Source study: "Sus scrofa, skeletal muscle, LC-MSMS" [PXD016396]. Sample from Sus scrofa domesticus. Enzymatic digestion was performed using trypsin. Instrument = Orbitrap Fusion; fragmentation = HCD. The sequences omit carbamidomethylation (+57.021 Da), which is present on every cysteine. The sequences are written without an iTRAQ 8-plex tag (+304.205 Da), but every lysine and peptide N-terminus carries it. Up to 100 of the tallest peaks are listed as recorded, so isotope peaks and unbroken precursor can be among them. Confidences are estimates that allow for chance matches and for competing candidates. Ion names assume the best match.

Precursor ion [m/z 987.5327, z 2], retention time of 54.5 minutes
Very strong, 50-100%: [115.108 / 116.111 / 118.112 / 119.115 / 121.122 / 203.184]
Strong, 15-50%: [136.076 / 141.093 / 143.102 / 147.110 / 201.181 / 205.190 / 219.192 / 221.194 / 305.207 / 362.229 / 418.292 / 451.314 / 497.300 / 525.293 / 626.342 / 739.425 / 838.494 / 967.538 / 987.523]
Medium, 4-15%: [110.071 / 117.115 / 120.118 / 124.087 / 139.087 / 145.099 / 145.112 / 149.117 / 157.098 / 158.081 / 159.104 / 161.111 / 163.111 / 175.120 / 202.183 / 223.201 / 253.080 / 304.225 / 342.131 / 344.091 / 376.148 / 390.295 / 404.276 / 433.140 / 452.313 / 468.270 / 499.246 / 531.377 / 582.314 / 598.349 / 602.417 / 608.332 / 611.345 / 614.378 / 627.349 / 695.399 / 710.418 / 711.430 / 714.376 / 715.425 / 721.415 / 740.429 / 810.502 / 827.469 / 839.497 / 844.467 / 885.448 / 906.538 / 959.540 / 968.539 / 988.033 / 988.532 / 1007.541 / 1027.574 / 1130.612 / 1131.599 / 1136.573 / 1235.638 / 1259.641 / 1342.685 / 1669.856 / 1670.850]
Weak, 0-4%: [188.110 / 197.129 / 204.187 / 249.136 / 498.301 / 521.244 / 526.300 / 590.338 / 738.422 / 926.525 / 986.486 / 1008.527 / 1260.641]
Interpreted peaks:
451.314,y1 +K
614.378,y2 +Y
715.425,y3 +T
844.467,y4 +E
1136.573,y6 +EY
1235.638,y7 +V
362.229,b1 +G
525.293,b2 +Y
626.342,b3 +T
739.425,b4 +L
838.494,b5 +V
967.538,b6 +E
1259.641,b8 +YE
608.332,b3-H2O
721.415,b4-H2O
1342.685,b9-H2O
497.300,a2
598.349,a3
711.430,a4
810.502,a5
136.076,imm(Y)
115.108,reporter
116.111,reporter
117.115,reporter
118.112,reporter
119.115,reporter
120.118,reporter
121.122,reporter
452.313,y1 isotope
498.301,a2 isotope
526.300,b2 isotope
627.349,b3 isotope
740.429,b4 isotope
839.497,b5 isotope
968.539,b6 isotope
1260.641,b8 isotope
Candidate: GYTLVEYETYK (confidence 99%)
Mods: only the fixed ones
Molecular formula: C78[13C]14H140N18[15N]2O27
Error: -5.0 ppm
Bonds covered: 10 of 10
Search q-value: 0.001
Measured neutral mass: 1973.051 Da
Order not fixed by the main ion series: none